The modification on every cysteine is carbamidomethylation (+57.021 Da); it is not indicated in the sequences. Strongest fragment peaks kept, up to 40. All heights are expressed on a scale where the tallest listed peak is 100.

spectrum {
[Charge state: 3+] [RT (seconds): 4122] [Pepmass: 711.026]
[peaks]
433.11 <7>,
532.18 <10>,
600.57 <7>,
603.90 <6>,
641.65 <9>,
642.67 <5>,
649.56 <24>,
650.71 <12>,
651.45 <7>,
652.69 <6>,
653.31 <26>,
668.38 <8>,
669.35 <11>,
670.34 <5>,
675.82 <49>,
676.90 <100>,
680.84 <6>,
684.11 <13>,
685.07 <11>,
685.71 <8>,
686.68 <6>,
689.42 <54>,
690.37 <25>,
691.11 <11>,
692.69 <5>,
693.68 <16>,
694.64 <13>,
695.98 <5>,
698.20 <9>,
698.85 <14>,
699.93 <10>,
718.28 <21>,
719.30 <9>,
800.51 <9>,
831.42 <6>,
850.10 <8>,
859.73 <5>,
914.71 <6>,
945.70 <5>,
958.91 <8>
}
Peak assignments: y3 +EER 433.11, y4 +V 532.18, y5 +W 718.28, y6 +L 831.42, y10^2 653.31, y15^2 945.70, b10^2 600.57, b13^2 +TLW 800.51, b14^2 +V 850.10, y5 M+1 719.30
Sequences that fit:
- LQISRDLEDETLWVEER | 99%
Mods: none; Calculated monoisotopic mass: 2130.0593 Da; Explained intensity: 19%; Bond coverage: 7 of 16; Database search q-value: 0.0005; Observed mass: 2130.056 Da

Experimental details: Digestion protease: trypsin. For these spectra the fragmentation method was CID. The fragment scans are low resolution (about ±0.5 m/z).